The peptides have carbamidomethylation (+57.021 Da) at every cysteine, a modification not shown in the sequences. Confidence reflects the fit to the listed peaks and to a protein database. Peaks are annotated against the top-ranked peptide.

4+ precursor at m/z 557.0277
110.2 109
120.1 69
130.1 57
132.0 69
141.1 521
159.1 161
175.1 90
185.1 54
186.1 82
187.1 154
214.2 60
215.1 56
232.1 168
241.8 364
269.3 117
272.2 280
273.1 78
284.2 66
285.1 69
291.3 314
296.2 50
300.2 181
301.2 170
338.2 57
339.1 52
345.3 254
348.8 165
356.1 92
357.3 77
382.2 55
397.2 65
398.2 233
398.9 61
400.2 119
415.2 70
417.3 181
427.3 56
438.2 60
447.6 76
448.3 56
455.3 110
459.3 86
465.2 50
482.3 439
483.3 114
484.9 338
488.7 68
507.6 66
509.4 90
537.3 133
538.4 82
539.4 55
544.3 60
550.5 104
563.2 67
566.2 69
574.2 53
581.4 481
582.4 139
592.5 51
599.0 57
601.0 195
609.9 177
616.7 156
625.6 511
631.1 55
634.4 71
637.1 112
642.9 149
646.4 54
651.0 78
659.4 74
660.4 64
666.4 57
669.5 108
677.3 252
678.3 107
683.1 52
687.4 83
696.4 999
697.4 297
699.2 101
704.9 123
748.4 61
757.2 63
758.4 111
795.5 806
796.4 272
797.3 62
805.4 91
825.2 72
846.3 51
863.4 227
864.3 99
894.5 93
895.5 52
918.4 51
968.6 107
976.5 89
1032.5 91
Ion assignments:
696.4 y6
795.5 y7
625.6 y12++
581.4 y5
482.3 y4
241.8 y4++
291.3 y5++
697.4 y6 isotope
272.2 a2
796.4 y7 isotope
345.3 y3
398.2 y7++
300.2 b2
232.1 y2
348.8 y6++ or b5-H2O++
159.1 W immonium
582.4 y5 isotope
537.3 b8++
483.3 y4 isotope
110.2 H immonium
894.5 y8
175.1 y1
976.5 b7
825.2 y15++
120.1 F immonium
488.7 b7++
397.2 b3-NH3
214.2 y2-H2O
666.4 b11++
895.5 y8 isotope
683.1 y13++
Proposed peptides: {"IWNYHFDPGSNVVDVHIGR": "99%"}
Modified residues: none
Chemical formula: C102H145N29O28
Precursor mass error: +0.1 ppm
Intensity explained: 51%
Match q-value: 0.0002

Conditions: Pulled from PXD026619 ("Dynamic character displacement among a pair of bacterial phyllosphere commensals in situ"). Organisms in this study: Rhizobium sp. Leaf68 and Sphingomonas sp. Leaf257. Protease for the digest: trypsin. Note that the data were acquired on Orbitrap Fusion with HCD fragmentation. Fragment m/z values are accurate only to about 0.5.